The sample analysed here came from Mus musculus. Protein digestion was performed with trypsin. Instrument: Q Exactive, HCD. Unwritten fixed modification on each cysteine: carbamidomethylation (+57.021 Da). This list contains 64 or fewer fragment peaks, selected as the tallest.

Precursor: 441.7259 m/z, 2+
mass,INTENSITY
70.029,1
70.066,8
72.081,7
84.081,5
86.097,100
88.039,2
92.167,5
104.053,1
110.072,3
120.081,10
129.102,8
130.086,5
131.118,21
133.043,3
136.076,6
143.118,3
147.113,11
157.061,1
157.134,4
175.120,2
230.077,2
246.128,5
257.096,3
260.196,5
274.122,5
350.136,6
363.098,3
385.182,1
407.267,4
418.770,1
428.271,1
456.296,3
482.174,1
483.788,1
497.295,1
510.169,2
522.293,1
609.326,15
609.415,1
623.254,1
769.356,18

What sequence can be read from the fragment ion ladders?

At charge 2+, a precursor m/z of 441.7259 gives a neutral mass of 881.437 Da.

y series (read from the C-terminus; start 19.018, water plus a proton):
y1 147.113: +128.095 = K
y2 260.196: +113.083 = L/I
y3 407.267: +147.071 = F
y4 522.293: +115.026 = D
y5 609.326: +87.033 = S
y6 769.356: +160.030 = C(+57.02)
MH+ minus the last y ion: 113.09 = L/I

b series read N-terminus first; origin at a proton (1.007):
b2 274.122: +273.115 = a mass that would fit C(+57.02) + L/I, or S + W
b? 623.254: +349.132 = a mass that would fit W + Y
The gap from the last b ion to the whole peptide (MH+, less water) is 241.18, which corresponds to a mass that would fit K + L/I

Calculated mass 881.432 Da; matched peptide LCSDFLK. These steps cannot tell L from I.

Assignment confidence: 0.99
Peak assignments:
84.081  K-NH3 immonium
86.097  L/I immonium
88.039  D immonium
120.081  F immonium
129.102  y1-H2O
130.086  y1-NH3
133.043  C(cam) immonium
147.113  y1
246.128  a2
260.196  y2
274.122  b2
350.136  SDF internal
363.098  CSD internal
385.182  y6++
407.267  y3
510.169  CSDF internal
522.293  y4
609.326  y5
623.254  b5
769.356  y6